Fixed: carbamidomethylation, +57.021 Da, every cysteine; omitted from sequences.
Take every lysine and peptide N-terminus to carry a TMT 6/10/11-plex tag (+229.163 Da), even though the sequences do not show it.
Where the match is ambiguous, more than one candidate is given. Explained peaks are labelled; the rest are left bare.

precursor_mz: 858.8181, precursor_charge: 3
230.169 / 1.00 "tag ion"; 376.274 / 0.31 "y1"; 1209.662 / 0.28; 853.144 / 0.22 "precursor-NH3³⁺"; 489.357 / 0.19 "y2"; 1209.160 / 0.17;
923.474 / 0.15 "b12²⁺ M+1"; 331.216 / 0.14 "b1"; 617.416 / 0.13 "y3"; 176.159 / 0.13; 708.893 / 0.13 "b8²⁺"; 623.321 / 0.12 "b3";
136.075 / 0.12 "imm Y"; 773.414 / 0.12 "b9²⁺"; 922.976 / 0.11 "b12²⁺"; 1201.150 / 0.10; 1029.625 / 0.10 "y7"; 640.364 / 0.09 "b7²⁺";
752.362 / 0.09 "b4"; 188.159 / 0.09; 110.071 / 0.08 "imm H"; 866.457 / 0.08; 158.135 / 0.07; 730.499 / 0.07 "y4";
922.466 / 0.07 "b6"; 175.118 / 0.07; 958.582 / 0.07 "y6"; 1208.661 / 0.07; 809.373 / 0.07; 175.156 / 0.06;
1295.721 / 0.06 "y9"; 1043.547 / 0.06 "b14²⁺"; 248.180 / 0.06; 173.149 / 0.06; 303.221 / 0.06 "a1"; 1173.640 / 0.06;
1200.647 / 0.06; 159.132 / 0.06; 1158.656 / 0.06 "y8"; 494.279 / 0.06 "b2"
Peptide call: TYEEGLKHEANNLQLK 0.99
Modifications: only the fixed ones
Theoretical neutral mass: 2573.4422 Da
Intensity explained: 71%
Bonds covered: 13 of 15

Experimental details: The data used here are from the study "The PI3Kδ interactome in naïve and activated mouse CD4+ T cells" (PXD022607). The sample material stems from Mus musculus. Proteolytic enzyme: trypsin. Peptides were fragmented with HCD and the spectra were recorded on Q Exactive Plus.